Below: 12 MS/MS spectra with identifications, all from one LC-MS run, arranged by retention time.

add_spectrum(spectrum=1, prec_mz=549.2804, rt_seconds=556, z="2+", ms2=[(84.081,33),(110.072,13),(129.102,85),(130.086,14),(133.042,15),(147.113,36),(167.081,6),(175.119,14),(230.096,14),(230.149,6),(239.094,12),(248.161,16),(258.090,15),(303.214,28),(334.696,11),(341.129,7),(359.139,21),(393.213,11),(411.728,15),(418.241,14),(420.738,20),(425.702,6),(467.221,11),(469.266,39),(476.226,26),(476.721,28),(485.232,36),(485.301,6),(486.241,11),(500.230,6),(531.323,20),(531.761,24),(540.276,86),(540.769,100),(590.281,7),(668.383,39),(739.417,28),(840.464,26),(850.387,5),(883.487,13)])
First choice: C(+57.02)PTAHIDRK, probability 99%
Fragment ions: y1+ at 147.113, y2+ at 303.214, y3+ at 418.241, y4+ at 531.323, y5+ at 668.383, y5++ at 334.696, y6+ at 739.417, y7+ at 840.464, y7++ at 420.738, y8++ at 469.266, b2+ at 258.090, b3+ at 359.139, b8++ at 476.226, y1-H2O+ at 129.102, y1-NH3+ at 130.086, y7-H2O++ at 411.728, b3-H2O+ at 341.129, b8-H2O++ at 467.221, a1+ at 133.042, a2+ at 230.096, parent-H2O++ at 540.276, parent-NH3++ at 540.769, K-NH3 immonium at 84.081, H immonium at 110.072

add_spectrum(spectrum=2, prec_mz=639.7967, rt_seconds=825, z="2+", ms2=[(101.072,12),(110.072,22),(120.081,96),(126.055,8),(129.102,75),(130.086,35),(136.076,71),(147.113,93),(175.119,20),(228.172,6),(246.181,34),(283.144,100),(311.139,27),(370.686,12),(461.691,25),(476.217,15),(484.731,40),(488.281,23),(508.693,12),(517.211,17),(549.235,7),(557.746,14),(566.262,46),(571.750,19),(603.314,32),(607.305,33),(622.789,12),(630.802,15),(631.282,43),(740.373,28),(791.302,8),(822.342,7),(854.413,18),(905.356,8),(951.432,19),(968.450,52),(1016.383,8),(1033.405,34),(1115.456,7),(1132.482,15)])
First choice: FYNNHDNQVK, probability 99%
Fragment ions: y1+ at 147.113, y2+ at 246.181, y4+ at 488.281, y5+ at 603.314, y6+ at 740.373, y6++ at 370.686, y7+ at 854.413, y8+ at 968.450, y8++ at 484.731, y9++ at 566.262, b2+ at 311.139, b6+ at 791.302, b7+ at 905.356, b8+ at 1033.405, b8++ at 517.211, b9+ at 1132.482, y1-H2O+ at 129.102, y1-NH3+ at 130.086, y2-H2O+ at 228.172, y8-NH3+ at 951.432, y8-NH3++ at 476.217, b8-NH3+ at 1016.383, b8-NH3++ at 508.693, b9-NH3+ at 1115.456, b9-H2O++ at 557.746, a2+ at 283.144, parent-H2O++ at 630.802, parent-NH3++ at 631.282, Q immonium at 101.072, H immonium at 110.072, F immonium at 120.081, Y immonium at 136.076

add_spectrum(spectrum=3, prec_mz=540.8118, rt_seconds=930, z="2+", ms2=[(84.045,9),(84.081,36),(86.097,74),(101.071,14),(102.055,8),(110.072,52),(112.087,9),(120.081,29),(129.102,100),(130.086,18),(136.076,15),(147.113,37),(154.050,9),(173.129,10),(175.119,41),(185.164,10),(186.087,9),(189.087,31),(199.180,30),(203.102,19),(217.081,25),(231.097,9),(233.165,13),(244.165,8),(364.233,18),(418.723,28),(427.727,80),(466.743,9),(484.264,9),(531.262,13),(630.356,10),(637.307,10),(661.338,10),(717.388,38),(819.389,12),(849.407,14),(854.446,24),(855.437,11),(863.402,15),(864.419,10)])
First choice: IIHSALQGNK, probability 99%
Fragment ions: y1+ at 147.113, y6+ at 630.356, y7+ at 717.388, y8+ at 854.446, y8++ at 427.727, y9++ at 484.264, b3+ at 364.233, y1-H2O+ at 129.102, y1-NH3+ at 130.086, y8-H2O++ at 418.723, a2+ at 199.180, QG internal at 186.087, Q-NH3 immonium at 84.045, K-NH3 immonium at 84.081, L/I immonium at 86.097, Q immonium at 101.071, H immonium at 110.072

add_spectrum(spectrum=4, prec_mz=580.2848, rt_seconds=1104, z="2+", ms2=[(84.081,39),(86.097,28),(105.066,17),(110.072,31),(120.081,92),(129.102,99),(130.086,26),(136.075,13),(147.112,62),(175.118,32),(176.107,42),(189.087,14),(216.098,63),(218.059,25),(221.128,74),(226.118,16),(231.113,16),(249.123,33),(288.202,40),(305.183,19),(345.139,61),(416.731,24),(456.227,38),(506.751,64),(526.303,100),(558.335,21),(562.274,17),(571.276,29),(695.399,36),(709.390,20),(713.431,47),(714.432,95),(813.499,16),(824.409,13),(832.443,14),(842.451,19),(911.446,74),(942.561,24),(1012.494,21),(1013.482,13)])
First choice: FTSDKFESAK, probability 99%
Fragment ions: y1+ at 147.112, y3+ at 305.183, y6+ at 709.390, y7+ at 824.409, y8+ at 911.446, y8++ at 456.227, y9+ at 1012.494, y9++ at 506.751, b2+ at 249.123, y1-H2O+ at 129.102, y1-NH3+ at 130.086, b2-H2O+ at 231.113, a2+ at 221.128, parent-H2O++ at 571.276, K-NH3 immonium at 84.081, F immonium at 120.081

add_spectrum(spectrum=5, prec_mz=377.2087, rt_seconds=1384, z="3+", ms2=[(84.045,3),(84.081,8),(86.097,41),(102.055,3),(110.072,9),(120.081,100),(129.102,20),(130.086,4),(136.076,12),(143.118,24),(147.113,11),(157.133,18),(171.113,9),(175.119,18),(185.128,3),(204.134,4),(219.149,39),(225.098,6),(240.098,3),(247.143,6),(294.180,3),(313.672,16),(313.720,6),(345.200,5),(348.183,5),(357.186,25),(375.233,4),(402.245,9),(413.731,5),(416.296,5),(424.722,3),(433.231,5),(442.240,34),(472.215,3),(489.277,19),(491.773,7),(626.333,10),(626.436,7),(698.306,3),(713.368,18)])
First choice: FVGLSHNTVR, probability 99%
Fragment ions: y1+ at 175.119, y3+ at 375.233, y4+ at 489.277, y5+ at 626.333, y5++ at 313.672, y6+ at 713.368, y6++ at 357.186, y7++ at 413.731, y8++ at 442.240, y9++ at 491.773, b2+ at 247.143, y6-H2O++ at 348.183, y8-H2O++ at 433.231, a2+ at 219.149, GL-CO internal at 143.118, GL internal at 171.113, SH internal at 225.098, L/I immonium at 86.097, H immonium at 110.072, F immonium at 120.081

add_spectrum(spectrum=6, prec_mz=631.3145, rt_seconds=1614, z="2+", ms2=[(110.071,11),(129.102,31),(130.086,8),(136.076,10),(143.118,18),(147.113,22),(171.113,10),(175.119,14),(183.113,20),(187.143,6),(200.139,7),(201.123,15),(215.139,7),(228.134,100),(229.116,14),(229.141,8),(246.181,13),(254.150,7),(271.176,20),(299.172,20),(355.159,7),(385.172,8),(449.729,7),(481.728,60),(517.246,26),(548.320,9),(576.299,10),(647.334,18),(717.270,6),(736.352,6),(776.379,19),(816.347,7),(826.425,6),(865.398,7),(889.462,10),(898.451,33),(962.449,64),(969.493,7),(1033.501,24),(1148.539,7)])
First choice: LDGSLEAGTEAAK, probability 99%
Fragment ions: y1+ at 147.113, y6+ at 576.299, y7+ at 647.334, y8+ at 776.379, y9+ at 889.462, y11+ at 1033.501, y12+ at 1148.539, b2+ at 229.116, y1-H2O+ at 129.102, y1-NH3+ at 130.086, y2-H2O+ at 200.139, y3-H2O+ at 271.176, b4-H2O+ at 355.159, a2+ at 201.123
Likely also present: AGVAPEM(+15.99)VDEVK, charge 2, m/z 630.81; its peaks: b3+ at 228.134, y2+ at 246.181, b4+ at 299.172, y6+ at 736.352, y7+ at 865.398, y8+ at 962.449

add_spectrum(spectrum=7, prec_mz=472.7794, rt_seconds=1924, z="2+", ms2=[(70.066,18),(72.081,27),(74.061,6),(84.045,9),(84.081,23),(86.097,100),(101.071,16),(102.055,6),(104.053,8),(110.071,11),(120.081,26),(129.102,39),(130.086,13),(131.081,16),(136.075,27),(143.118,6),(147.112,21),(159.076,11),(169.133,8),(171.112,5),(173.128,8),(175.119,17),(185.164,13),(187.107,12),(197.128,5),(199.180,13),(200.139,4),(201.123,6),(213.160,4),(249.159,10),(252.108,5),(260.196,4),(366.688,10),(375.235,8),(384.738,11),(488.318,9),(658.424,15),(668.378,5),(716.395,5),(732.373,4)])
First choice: SAQGILTVR, probability 99%
Fragment ions: y1+ at 175.119, y3+ at 375.235, y4+ at 488.318, y6+ at 658.424, b2+ at 159.076, y7-H2O++ at 384.738, a2+ at 131.081, V immonium at 72.081, T immonium at 74.061, Q-NH3 immonium at 84.045, L/I immonium at 86.097, Q immonium at 101.071

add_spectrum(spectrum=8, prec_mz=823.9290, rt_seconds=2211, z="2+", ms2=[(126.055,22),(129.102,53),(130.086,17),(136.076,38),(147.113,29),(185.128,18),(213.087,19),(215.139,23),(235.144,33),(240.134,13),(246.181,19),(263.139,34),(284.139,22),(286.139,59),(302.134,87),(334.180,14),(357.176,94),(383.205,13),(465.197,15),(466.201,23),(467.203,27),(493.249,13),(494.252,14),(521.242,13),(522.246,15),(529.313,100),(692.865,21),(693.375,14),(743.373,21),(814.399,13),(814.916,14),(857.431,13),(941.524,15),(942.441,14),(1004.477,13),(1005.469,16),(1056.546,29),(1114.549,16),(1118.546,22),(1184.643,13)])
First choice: VYAEKDANNIPWVK, probability 99%
Fragment ions: y1+ at 147.113, y2+ at 246.181, y4+ at 529.313, y8+ at 941.524, y9+ at 1056.546, y10+ at 1184.643, y12++ at 692.865, b2+ at 263.139, b3+ at 334.180, b9+ at 1005.469, b10+ at 1118.546, y1-H2O+ at 129.102, y1-NH3+ at 130.086, a2+ at 235.144, parent-H2O++ at 814.916, PWV internal at 383.205, Y immonium at 136.076

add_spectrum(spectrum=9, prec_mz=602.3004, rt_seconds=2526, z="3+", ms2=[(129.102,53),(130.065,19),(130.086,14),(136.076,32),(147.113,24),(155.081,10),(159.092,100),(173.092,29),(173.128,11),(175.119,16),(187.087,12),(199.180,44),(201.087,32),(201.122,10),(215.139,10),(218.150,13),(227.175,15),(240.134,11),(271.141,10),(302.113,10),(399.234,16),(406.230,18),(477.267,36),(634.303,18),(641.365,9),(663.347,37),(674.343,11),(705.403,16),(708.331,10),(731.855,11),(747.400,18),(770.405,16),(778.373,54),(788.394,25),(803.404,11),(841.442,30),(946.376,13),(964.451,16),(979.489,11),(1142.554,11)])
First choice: AELEKGAAAWDWASTAK, probability 99%
Fragment ions: y1+ at 147.113, y2+ at 218.150, y4+ at 406.230, y5+ at 477.267, y6+ at 663.347, y7+ at 778.373, y8+ at 964.451, b2+ at 201.087, b8+ at 770.405, b9+ at 841.442, b11+ at 1142.554, y1-H2O+ at 129.102, y1-NH3+ at 130.086, y2-NH3+ at 201.122, a2+ at 173.092, GAAA internal at 271.141, WD internal at 302.113, W immonium at 159.092

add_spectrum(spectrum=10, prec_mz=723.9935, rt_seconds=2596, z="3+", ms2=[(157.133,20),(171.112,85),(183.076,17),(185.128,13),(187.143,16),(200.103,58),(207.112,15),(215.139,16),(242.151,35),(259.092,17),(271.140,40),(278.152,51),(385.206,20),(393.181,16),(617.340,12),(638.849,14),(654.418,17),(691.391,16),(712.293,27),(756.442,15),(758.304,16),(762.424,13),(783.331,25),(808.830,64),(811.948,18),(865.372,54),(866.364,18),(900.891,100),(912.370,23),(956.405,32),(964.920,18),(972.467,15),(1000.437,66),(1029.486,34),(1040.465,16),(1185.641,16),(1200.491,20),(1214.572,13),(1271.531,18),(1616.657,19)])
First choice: AVAQAITDEAC(+57.02)KEAGFDDMK, probability 90%
Fragment ions: y2+ at 278.152, y3+ at 393.181, y6+ at 712.293, y7+ at 783.331, y8+ at 912.370, y9+ at 1040.465, y10+ at 1200.491, y11+ at 1271.531, y13++ at 758.304, y14+ at 1616.657, y14++ at 808.830, y15++ at 865.372, y16++ at 900.891, y17++ at 964.920, y18++ at 1000.437, b2+ at 171.112, b3+ at 242.151, y17-NH3++ at 956.405, AI-CO internal at 157.133, AI internal at 185.128, IT-CO internal at 187.143, AQ internal at 200.103, IT internal at 215.139, AQA internal at 271.140

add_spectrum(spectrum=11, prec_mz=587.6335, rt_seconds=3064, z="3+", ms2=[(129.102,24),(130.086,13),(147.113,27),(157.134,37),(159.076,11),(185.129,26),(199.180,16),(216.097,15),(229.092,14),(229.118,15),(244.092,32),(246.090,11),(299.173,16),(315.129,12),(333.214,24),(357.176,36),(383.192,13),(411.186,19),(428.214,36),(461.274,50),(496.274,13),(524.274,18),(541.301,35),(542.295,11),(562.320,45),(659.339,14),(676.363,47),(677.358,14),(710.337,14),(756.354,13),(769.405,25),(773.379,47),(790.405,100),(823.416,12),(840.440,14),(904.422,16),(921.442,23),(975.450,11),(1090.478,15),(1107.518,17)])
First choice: LANELLDAMNNTGASVK, probability 99%
Fragment ions: y1+ at 147.113, y3+ at 333.214, y5+ at 461.274, y6+ at 562.320, y7+ at 676.363, y8+ at 790.405, y9+ at 921.442, y11+ at 1107.518, b2+ at 185.129, b3+ at 299.173, b4+ at 428.214, b5+ at 541.301, b7+ at 769.405, b8+ at 840.440, y1-H2O+ at 129.102, y1-NH3+ at 130.086, y7-NH3+ at 659.339, y8-NH3+ at 773.379, y9-NH3+ at 904.422, y10-NH3+ at 975.450, y11-NH3+ at 1090.478, b4-NH3+ at 411.186, b5-NH3+ at 524.274, b8-NH3+ at 823.416, a2+ at 157.134, TG internal at 159.076, NT internal at 216.097, NN internal at 229.092, LD internal at 229.118, NE internal at 244.092, MN internal at 246.090, ANE internal at 315.129, NEL internal at 357.176

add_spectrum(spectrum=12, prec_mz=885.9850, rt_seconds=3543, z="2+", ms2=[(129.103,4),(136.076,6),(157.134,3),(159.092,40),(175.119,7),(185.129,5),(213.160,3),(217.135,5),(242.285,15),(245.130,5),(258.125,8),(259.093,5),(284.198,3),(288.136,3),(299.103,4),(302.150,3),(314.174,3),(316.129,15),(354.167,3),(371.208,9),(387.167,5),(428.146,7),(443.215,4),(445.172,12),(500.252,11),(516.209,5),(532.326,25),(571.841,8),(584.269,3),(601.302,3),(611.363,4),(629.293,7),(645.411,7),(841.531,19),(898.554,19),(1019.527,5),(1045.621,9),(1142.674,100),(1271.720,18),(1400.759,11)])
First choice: LAWEEPFGPVLPFIR, probability 99%
Fragment ions: y1+ at 175.119, y4+ at 532.326, y5+ at 645.411, y7+ at 841.531, y8+ at 898.554, y9+ at 1045.621, y10+ at 1142.674, y10++ at 571.841, y11+ at 1271.720, y12+ at 1400.759, b2+ at 185.129, b3+ at 371.208, b4+ at 500.252, b5+ at 629.293, a2+ at 157.134, a5+ at 601.302, VL internal at 213.160, PF-CO internal at 217.135, PF internal at 245.130, AW internal at 258.125, EE internal at 259.093, WE-CO internal at 288.136, PFG internal at 302.150, WE internal at 316.129, AWE internal at 387.167, WEE internal at 445.172, AWEE internal at 516.209, W immonium at 159.092

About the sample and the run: Proteins were cut into peptides with trypsin.